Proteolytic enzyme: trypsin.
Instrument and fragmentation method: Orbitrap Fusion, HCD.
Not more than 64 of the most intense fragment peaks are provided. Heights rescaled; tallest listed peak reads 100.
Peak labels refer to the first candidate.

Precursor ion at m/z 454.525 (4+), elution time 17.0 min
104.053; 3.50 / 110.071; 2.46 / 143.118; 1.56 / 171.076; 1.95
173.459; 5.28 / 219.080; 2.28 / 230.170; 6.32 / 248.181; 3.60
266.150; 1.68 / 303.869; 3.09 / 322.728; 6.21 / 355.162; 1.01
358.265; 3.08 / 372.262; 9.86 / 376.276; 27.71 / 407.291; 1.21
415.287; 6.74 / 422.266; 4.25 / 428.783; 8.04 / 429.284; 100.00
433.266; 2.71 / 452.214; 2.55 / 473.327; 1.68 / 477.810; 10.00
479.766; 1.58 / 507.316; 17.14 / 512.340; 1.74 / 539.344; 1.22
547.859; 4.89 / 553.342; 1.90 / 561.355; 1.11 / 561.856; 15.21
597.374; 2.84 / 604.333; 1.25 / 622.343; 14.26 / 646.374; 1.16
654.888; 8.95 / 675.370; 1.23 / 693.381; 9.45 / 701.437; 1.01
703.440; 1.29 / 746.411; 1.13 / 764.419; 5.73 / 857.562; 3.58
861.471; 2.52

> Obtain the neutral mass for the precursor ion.
Neutral mass = 4 × (m/z − 1.00728) = 1814.071 Da.

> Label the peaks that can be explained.
429.284: b(4)^2, 376.276: y(1), 507.316: y(2), 561.856: b(7)^2, 622.343: y(3), 477.810: b(5)^2, 372.262: b(3)^2, 693.381: y(4), 654.888: b(9)^2, 230.170: tag ion, 322.728: b(2)^2, 764.419: y(5), 857.562: b(4), 104.053: immonium M, 358.265: y(1)-18, 597.374: b(8)^2, 452.214: internal PPAAD, 861.471: y(6), 553.342: b(7)-17^2, 266.150: internal PPA, 479.766: y(7)^2, 604.333: y(3)-18, 675.370: y(4)-18, 646.374: b(9)-17^2, 746.411: y(5)-18, 355.162: internal PAAD

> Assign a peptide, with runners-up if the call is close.
#1 [+229.1629]-GK[+229.1629]VNPPAADMK[+229.1629], probability 0.99

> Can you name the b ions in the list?
b2, b3, b4, b5, b7, b8 and b9.